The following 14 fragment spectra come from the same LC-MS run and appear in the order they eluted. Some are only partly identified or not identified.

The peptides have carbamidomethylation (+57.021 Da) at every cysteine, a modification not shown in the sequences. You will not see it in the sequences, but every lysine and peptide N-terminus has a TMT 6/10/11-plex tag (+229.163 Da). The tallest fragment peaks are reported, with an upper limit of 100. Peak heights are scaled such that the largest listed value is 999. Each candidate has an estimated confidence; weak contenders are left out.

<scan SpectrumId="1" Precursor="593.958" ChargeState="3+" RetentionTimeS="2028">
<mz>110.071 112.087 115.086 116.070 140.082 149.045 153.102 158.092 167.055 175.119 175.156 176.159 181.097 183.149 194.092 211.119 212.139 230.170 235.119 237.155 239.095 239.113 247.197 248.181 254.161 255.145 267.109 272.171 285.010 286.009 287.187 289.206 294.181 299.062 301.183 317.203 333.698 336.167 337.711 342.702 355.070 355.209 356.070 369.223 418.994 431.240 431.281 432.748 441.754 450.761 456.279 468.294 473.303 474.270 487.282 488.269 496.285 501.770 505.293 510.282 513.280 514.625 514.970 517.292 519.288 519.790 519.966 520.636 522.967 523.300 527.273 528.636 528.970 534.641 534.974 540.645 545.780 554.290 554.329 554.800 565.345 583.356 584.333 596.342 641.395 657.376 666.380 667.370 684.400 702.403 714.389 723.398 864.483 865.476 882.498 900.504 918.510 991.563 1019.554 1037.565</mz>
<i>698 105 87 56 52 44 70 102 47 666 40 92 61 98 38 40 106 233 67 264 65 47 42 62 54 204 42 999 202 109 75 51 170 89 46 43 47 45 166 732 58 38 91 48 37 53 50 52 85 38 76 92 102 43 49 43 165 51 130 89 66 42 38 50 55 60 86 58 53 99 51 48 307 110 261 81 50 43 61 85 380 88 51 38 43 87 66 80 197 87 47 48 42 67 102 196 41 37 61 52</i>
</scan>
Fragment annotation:
y1	175.119
y2	272.171
b1	317.203
b2	473.303
b2++	237.155
b3++	301.183
y1-NH3	158.092
y2-H2O	254.161
y2-NH3	255.145
y3-H3PO4	355.209
y4-H3PO4	468.294
y5-H3PO4	565.345
y6-H3PO4	702.403
y8-H3PO4	900.504
b2-NH3	456.279
b3-H2O	583.356
b3-NH3	584.333
b4-H3PO4	684.400
b4-H3PO4++	342.702
b6-H3PO4	882.498
b6-H3PO4++	441.754
b7-H3PO4	1019.554
b7-H3PO4++	510.282
a1	289.206
int TH-CO	211.119
int HP	235.119
int TH	239.113
int PTH	336.167
imm H	110.071
imm R-NH3	112.087
intact tag	230.170
Call: SRQT[Phospho]PTHPLT[Phospho]PR (fairly high, 95%)

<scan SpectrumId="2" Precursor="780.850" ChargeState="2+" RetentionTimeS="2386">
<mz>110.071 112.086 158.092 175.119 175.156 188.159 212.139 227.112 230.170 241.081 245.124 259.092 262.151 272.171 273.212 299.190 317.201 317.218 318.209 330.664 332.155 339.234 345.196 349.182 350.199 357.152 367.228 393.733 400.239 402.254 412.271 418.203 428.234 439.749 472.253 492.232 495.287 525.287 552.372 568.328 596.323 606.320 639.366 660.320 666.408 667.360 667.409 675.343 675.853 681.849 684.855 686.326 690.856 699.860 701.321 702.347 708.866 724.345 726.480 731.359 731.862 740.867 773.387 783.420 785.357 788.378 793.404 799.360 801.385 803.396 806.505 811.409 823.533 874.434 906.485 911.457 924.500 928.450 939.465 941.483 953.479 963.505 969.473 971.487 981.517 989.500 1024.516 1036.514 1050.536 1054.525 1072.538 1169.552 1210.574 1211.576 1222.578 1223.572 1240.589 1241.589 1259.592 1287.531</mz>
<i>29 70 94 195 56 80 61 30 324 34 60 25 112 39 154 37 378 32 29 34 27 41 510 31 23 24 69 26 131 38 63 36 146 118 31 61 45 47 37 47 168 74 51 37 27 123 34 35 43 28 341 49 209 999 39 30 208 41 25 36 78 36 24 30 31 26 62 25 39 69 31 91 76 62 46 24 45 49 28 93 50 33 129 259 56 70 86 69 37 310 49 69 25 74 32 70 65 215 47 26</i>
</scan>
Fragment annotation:
y1	175.119
y2	262.151
y3	349.182
y6	606.320
b1	345.196
b2	492.232
b4	660.320
b5	731.359
b6	788.378
y1-NH3	158.092
y2-NH3	245.124
y3-NH3	332.155
y4-H2O	418.203
y7-H3PO4	675.343
y9-H3PO4	803.396
y10-H3PO4	874.434
y11-H3PO4	971.487
b2-CH4SO	428.234
b3-CH4SO	525.287
b4-CH4SO	596.323
b5-CH4SO	667.360
a1	317.201
prec-H3PO4++	731.862
imm R-NH3	112.086
intact tag	230.170
Call: DM[Oxidation]PAAGS[Phospho]LGSSSR (fairly high, 95%)

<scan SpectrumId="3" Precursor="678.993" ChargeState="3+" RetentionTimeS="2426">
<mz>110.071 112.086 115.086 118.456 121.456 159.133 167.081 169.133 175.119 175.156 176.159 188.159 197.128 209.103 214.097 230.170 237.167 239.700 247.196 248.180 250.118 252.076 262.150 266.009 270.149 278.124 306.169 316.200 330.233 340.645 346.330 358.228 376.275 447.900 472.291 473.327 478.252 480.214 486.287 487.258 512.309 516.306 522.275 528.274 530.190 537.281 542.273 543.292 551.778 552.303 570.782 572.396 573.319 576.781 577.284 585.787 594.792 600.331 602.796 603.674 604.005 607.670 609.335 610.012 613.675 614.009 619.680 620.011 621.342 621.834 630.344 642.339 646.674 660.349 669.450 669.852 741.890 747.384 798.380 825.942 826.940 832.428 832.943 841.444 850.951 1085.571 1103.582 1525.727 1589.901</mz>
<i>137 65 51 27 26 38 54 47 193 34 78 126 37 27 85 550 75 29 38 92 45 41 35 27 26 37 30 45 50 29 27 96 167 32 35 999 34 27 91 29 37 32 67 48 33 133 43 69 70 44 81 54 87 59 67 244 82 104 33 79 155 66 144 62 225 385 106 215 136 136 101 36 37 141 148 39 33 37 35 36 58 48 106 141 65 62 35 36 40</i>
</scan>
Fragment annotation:
y1	376.275
y2	473.327
y2++	237.167
y3	572.396
y4	669.450
b1	358.228
b2	486.287
b3	573.319
b4	660.349
b5	747.384
y7-H2O	1103.582
y7-H3PO4++	512.309
b4-H2O	642.339
a1	330.233
imm R-NH3	112.086
intact tag	230.170
Call: QQSSSS[Phospho]RES[Phospho]PVPK (fairly high, 95%)

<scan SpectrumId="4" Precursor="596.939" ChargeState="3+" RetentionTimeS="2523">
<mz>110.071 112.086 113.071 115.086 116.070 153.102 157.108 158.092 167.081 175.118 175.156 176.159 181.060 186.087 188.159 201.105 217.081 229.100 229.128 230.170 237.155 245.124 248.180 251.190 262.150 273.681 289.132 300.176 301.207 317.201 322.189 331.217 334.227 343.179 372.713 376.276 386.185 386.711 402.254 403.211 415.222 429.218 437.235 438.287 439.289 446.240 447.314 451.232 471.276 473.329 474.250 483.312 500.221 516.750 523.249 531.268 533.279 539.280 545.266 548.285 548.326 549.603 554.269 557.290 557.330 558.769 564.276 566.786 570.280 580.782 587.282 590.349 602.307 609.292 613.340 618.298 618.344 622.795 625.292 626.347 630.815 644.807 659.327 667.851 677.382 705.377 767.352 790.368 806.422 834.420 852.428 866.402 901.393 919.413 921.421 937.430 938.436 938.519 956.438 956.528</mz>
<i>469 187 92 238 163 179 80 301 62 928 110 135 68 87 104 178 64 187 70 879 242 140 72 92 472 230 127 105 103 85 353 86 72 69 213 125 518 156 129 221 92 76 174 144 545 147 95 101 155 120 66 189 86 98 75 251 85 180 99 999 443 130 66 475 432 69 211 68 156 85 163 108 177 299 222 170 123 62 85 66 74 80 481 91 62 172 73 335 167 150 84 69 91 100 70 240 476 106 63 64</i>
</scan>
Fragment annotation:
y1	175.118
y3	403.211
y4	474.250
y5	531.268
y6	602.307
y7	659.327
y8	790.368
y9	919.413
b1	317.201
b2++	237.155
b6++	500.221
y1-H2O	157.108
y1-NH3	158.092
y2-NH3	289.132
y3-NH3	386.185
y9-H2O	901.393
b3-NH3	557.330
b4-H3PO4++	322.189
b5-H3PO4++	386.711
b6-H3PO4++	451.232
b7-H3PO4++	516.750
b8-H3PO4++	545.266
b9-H3PO4++	580.782
b10-H3PO4++	609.292
b11-H3PO4++	644.807
prec-H3PO4+++	564.276
int GAG	186.087
imm R-NH3	112.086
intact tag	230.170
Call: SRTS[Phospho]EEMGAGAPMR (medium, 75%); SRT[Phospho]SEEMGAGAPMR (very low, 25%)

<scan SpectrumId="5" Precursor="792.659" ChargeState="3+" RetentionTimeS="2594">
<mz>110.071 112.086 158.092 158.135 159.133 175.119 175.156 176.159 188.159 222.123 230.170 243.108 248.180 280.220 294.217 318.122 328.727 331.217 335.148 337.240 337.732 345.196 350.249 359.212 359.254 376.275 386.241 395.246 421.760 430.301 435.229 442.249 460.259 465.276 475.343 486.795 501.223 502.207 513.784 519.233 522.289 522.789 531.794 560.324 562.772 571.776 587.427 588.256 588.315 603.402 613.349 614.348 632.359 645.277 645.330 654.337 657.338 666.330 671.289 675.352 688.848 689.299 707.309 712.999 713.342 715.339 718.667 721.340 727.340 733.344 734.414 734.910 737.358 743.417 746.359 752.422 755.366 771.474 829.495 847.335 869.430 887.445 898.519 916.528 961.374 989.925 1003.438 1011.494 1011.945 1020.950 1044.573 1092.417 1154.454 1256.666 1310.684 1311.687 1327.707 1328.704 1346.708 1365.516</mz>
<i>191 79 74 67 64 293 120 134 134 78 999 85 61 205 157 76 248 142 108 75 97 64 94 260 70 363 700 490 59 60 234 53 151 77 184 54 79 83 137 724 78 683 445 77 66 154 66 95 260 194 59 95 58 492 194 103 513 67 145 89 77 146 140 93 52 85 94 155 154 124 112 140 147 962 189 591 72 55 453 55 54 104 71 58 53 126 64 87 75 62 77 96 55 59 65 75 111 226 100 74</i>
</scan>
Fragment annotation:
y1	175.119
y2	335.148
y4	519.233
b1	587.427
b1++	294.217
b3++	435.229
b6++	571.776
y1-NH3	158.092
y2-NH3	318.122
y4-H2O	501.223
y4-NH3	502.207
y5-H3PO4	588.256
y6-H3PO4	689.299
b2-H3PO4++	328.727
b3-H3PO4	771.474
b3-H3PO4++	386.241
b4-H3PO4++	421.760
b5-H3PO4++	465.276
b6-H3PO4	1044.573
b6-H3PO4++	522.789
b6-H2O++	562.772
b8-H3PO4++	645.330
b9-H3PO4++	688.848
b10-H3PO4++	746.359
b15-H2O++	1092.417
imm R-NH3	112.086
intact tag	230.170
Call: KS[Phospho]DASDMNSDTS[Phospho]PSCR (fairly high, 95%)

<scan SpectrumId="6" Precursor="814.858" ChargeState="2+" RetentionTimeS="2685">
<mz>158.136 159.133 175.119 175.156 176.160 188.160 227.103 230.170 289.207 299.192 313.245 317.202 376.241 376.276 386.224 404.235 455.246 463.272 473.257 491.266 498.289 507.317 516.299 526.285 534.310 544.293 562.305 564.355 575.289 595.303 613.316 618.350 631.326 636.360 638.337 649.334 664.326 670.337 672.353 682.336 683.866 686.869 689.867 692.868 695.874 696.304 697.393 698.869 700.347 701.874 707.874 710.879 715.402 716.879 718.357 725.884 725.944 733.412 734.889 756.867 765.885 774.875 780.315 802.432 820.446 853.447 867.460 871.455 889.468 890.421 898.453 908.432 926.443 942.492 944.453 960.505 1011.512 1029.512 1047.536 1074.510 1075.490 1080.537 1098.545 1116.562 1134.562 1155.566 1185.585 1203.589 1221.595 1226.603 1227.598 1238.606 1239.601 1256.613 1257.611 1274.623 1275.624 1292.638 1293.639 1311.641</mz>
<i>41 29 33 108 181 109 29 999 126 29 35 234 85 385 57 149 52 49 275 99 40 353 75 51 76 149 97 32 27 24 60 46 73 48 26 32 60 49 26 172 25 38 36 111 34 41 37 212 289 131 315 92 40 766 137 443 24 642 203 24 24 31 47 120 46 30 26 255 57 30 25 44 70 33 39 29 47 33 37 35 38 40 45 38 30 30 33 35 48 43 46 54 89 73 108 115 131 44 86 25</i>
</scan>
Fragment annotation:
y1	376.276
y2	507.317
y3	636.360
y4	733.412
b1	317.202
b2	404.235
y3-H2O	618.350
y4-H2O	715.402
y5-H3PO4	802.432
y6-H3PO4	889.468
y7-H3PO4	960.505
b2-H2O	386.224
b3-H3PO4	473.257
b4-H3PO4	544.293
b5-H3PO4	631.326
a1	289.207
a2	376.241
intact tag	230.170
Call: SSS[Phospho]ASS[Phospho]PEMK (low, 45%); SSSAS[Phospho]S[Phospho]PEMK (low, 40%); SS[Phospho]SASS[Phospho]PEMK (very low, 10%)

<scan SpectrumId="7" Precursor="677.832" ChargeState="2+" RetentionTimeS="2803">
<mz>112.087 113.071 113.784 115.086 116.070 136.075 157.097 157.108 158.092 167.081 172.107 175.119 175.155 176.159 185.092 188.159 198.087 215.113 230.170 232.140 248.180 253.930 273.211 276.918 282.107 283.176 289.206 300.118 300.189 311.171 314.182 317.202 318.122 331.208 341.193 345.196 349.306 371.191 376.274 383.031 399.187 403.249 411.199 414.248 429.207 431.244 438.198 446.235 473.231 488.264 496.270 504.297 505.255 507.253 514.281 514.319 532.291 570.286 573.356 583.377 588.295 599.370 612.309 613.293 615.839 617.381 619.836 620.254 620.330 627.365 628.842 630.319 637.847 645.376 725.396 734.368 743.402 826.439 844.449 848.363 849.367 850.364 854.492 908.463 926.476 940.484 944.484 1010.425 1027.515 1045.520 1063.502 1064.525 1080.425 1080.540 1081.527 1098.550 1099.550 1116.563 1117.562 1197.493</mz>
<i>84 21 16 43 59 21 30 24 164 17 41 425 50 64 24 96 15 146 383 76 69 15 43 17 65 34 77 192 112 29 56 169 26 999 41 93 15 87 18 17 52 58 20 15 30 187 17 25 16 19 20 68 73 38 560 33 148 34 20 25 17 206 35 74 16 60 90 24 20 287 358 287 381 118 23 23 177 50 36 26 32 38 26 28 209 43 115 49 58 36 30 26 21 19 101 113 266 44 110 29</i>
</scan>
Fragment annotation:
y1	175.119
y2	232.140
y3	331.208
y4	446.235
y6	630.319
y7	743.402
b1	317.202
b2	431.244
y1-H2O	157.108
y1-NH3	158.092
y2-NH3	215.113
y3-NH3	314.182
y4-NH3	429.207
y6-H2O	612.309
y6-NH3	613.293
y7-H2O	725.396
y8-H3PO4	826.439
y9-H3PO4	940.484
b3-H3PO4	514.281
b4-H3PO4	627.365
b7-H3PO4	926.476
a1	289.206
a2	403.249
prec-H3PO4++	628.842
int VG	157.097
int PS-H2O	167.081
int PS	185.092
int PSD-H2O	282.107
int PSD	300.118
int PSDV	399.187
imm R-NH3	112.087
intact tag	230.170
Call: SNT[Phospho]LPSDVGR (fairly high, 85%); SNTLPS[Phospho]DVGR (very low, 10%)

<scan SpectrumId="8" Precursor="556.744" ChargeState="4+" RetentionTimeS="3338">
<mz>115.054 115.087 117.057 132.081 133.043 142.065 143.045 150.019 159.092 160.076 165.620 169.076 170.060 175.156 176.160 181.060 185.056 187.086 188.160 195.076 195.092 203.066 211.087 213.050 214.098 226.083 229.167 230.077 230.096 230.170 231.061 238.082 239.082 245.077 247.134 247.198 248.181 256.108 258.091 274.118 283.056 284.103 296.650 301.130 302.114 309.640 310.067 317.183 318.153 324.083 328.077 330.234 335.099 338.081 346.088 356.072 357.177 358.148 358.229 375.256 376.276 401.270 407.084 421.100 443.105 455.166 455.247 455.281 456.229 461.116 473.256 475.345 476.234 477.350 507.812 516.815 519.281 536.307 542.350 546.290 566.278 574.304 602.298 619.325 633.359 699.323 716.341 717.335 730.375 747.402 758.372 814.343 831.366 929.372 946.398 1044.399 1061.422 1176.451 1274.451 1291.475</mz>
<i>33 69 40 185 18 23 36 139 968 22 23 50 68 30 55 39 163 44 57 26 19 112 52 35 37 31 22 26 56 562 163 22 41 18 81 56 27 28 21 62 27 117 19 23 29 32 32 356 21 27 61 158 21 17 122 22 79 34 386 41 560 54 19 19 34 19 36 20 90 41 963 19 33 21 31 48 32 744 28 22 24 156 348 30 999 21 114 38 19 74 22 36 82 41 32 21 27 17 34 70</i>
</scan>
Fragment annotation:
y1	376.276
y2	536.307
y3	633.359
y3++	317.183
y4	747.402
b1	358.229
b2	473.256
b3	602.298
b4	716.341
b5	831.366
b6	946.398
b7	1061.422
b8	1176.451
b9	1291.475
y2-NH3	519.281
y4-NH3	730.375
b2-H2O	455.247
b2-NH3	456.229
b5-NH3	814.343
b6-NH3	929.372
b7-NH3	1044.399
b9-NH3	1274.451
a1	330.234
a3	574.304
int DD-CO	203.066
int ND	230.077
int PC-CO	230.096
int DD	231.061
int DE	245.077
int PC	258.091
int DW-CO	274.118
int WN	301.130
int DW	302.114
int DDD	346.088
int DDDD	461.116
imm C(cam)	133.043
imm W	159.092
intact tag	230.170
Call: QDENDDDDDWNPCK (high, 99%)

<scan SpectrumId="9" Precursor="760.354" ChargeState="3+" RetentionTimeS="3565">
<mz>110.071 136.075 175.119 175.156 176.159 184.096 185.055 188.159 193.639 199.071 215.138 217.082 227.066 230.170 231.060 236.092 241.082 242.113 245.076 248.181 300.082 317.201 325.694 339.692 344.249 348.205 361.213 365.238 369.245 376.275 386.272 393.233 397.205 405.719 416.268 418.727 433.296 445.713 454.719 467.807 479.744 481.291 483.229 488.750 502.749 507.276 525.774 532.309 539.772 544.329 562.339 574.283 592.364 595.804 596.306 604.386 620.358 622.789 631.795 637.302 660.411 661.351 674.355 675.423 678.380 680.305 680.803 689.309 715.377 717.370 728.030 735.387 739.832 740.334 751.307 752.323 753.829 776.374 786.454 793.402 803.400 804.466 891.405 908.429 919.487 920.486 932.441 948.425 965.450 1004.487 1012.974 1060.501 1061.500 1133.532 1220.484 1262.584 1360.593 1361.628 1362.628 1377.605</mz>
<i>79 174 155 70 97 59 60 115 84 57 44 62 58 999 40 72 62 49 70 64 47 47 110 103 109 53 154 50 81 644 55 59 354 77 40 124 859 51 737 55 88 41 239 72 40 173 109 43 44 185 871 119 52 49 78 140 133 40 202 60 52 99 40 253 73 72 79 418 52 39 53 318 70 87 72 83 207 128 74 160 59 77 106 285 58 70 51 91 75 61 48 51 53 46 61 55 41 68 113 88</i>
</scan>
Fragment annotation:
y1	376.275
y2	433.296
y3	562.339
y4	675.423
y5	804.466
y6	919.487
b1	386.272
b1++	193.639
b3	678.380
b3++	339.692
b4	793.402
b4++	397.205
b5	908.429
b5++	454.719
b6	965.450
b6++	483.229
b7++	539.772
y2-NH3	416.268
y3-H2O	544.329
y5-H2O	786.454
b2-NH3	532.309
b3-NH3	661.351
b4-NH3	776.374
b5-NH3	891.405
b5-H2O++	445.713
b6-NH3	948.425
b7-NH3	1061.500
b8-H3PO4++	574.283
b9-H3PO4	1262.584
b9-H3PO4++	631.795
b10-H3PO4	1377.605
b10-H3PO4++	689.309
b11-H3PO4++	753.829
int ED-CO	217.082
int ED-H2O	227.066
int DD	231.060
int ED	245.076
imm Y	136.075
intact tag	230.170
Call: RYEDDGIS[Phospho]DDEIEGK (high, 99%)

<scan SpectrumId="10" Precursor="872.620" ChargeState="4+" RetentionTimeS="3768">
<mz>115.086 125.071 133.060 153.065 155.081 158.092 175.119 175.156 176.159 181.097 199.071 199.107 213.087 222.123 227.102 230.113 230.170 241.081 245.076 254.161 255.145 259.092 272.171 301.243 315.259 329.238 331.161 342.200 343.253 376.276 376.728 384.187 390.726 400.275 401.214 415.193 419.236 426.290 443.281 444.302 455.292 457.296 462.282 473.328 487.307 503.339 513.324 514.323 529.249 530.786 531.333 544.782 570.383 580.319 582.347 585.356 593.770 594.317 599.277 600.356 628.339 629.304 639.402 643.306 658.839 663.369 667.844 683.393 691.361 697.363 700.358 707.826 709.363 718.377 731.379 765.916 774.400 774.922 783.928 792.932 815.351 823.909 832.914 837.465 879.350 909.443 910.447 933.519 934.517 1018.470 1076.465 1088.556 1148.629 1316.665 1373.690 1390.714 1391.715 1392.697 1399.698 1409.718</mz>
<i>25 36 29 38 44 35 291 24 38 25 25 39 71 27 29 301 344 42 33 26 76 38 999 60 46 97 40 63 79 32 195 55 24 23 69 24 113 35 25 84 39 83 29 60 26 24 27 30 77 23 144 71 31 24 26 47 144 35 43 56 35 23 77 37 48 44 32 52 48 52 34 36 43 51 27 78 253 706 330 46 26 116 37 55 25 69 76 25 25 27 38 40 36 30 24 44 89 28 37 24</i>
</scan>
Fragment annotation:
y1	175.119
y2	272.171
y7	879.350
b1	343.253
b2	444.302
b3	531.333
b4	691.361
y1-NH3	158.092
y2-H2O	254.161
y2-NH3	255.145
y5-CH4SO	599.277
y7-CH4SO	815.351
b2-H2O	426.290
b3-H2O	513.324
b5-H3PO4	774.400
a1	315.259
a3	503.339
a4	663.369
int EDEK	731.379
intact tag	230.170
Call: LTSCT[Phospho]PGLEDEKEAS[Phospho]ENETDM[Oxidation]EDPR (fairly high, 85%)

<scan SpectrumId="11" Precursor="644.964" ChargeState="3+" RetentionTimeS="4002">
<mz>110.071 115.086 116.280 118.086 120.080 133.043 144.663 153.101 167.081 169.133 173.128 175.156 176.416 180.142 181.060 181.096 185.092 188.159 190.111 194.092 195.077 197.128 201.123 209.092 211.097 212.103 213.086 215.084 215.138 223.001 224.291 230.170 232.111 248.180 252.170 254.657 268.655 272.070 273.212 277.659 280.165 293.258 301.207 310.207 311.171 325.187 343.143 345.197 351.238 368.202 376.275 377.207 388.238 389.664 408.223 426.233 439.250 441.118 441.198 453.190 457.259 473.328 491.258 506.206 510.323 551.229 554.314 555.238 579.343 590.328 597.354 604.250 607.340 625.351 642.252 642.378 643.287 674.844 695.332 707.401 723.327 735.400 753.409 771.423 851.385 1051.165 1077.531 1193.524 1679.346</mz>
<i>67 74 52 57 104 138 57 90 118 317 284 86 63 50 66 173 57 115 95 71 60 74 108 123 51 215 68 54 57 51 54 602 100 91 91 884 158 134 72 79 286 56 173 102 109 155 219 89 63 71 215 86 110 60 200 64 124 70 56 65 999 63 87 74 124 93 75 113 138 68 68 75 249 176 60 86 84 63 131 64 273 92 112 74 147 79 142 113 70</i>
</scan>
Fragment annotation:
y1	118.086
y6	642.378
b1	301.207
b2	388.238
b3	555.238
b5	723.327
b6	851.385
b3-H3PO4	457.259
b4-H3PO4	554.314
b5-H3PO4	625.351
b6-H3PO4	753.409
b9-H3PO4	1193.524
a1	273.212
a5	695.332
int PVQ	325.187
int PVQT	426.233
int CVT[Phospho]	441.118
imm C(cam)	133.043
intact tag	230.170
Call: ASS[Phospho]PAQCVT[Phospho]PVQTVV (fairly high, 95%)

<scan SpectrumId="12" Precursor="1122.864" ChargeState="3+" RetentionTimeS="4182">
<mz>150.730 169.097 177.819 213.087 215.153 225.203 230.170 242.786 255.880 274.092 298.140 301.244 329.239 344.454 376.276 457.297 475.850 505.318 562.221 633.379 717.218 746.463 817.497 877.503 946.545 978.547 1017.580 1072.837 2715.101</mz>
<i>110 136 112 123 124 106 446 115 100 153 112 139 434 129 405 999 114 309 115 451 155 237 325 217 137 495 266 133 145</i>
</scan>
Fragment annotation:
y1	376.276
y2	505.318
y3	633.379
y4	746.463
y5	817.497
y6	946.545
y7	1017.580
b1	329.239
b2	457.297
b6	877.503
b7	978.547
a1	301.244
int PA	169.097
int PAE	298.140
intact tag	230.170
Call: VQPPPETPAEEEM[Oxidation]ET[Phospho]ETEAEALQEK (low, 45%); VQPPPETPAEEEM[Oxidation]ETET[Phospho]EAEALQEK (low, 40%)

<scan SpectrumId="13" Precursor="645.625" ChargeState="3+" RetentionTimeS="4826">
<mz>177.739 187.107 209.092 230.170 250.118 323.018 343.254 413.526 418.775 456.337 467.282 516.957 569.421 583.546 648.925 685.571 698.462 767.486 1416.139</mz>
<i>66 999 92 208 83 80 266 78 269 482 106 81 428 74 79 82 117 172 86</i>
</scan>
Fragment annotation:
y2	187.107
b1	343.254
b2	456.337
b3	569.421
b4	698.462
b5-H3PO4	767.486
intact tag	230.170
Call: LIIES[Phospho]PSNTSS[Phospho]TEPA (very low, 20%); LIIES[Phospho]PSNTS[Phospho]STEPA (very low, 20%); LIIES[Phospho]PS[Phospho]NTSSTEPA (very low, 15%); LIIES[Phospho]PSNT[Phospho]SSTEPA (very low, 15%)

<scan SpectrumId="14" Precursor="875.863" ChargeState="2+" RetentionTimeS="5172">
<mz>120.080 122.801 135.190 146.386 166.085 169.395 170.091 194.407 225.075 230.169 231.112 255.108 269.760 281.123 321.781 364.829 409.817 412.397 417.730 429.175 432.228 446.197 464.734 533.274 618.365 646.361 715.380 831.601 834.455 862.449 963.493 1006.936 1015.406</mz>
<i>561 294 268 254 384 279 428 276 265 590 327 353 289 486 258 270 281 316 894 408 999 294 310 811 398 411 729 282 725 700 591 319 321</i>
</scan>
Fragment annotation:
y1	166.085
b2	432.228
b3	533.274
b4	646.361
b5-H3PO4	715.380
b6-H3PO4	862.449
b7-H3PO4	963.493
a4	618.365
imm F	120.080
intact tag	230.169
Call: SDTIS[Phospho]FTQT[Phospho]SQF (low, 55%); SDTIS[Phospho]FTQTS[Phospho]QF (very low, 30%)

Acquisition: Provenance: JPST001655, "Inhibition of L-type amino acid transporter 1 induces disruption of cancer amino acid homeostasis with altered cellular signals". Species: Homo sapiens. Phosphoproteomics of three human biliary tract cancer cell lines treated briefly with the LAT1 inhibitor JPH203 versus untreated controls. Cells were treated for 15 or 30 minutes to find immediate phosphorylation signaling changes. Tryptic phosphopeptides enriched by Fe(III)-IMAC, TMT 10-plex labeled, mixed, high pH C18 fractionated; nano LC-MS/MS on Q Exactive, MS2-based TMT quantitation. Experimental condition: material: biliary tract cancer cells; strain: KKU-100; time: 30 min; extract: Fe(III)-IMAC phosphopeptide enrichment. Protease: trypsin. Spectra were acquired on Q Exactive.